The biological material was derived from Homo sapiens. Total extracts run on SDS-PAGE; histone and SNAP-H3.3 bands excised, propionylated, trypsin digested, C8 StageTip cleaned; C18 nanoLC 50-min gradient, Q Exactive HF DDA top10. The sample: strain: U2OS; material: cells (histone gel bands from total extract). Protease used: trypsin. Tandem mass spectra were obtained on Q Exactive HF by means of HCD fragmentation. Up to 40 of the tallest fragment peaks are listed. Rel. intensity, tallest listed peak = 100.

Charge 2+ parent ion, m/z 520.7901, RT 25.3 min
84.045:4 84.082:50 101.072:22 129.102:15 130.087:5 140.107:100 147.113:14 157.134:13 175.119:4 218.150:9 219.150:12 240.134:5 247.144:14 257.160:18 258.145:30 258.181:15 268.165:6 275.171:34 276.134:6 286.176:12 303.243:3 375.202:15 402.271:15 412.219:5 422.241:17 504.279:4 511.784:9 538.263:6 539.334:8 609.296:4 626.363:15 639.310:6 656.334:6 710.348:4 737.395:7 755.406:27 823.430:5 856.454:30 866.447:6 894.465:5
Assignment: K[Propionyl]TESHK[Propionyl]AK
Posterior probability: 0.80
Close rivals: [Propionyl]-KTESHK[Propionyl]AK, probability 0.10
Protein: Histone H2A type 2-C (H2AC20, Q16777)
Protein positions: 120-127
Annotated peaks, assuming the first:
84.082,K-NH3 immonium
856.454,y7
755.406,y6
129.102,y1-H2O
258.181,a2
626.363,y5
402.271,y3
147.113,y1
157.134,a1
286.176,b2
218.150,y2
511.784,prec-H2O++
539.334,y4
737.395,y6-H2O
639.310,b5
538.263,internal ESHK[Propionyl]
268.165,b2-H2O
823.430,b6
130.087,y1-NH3
894.465,b7
412.219,b6++
84.045,E-H2O immonium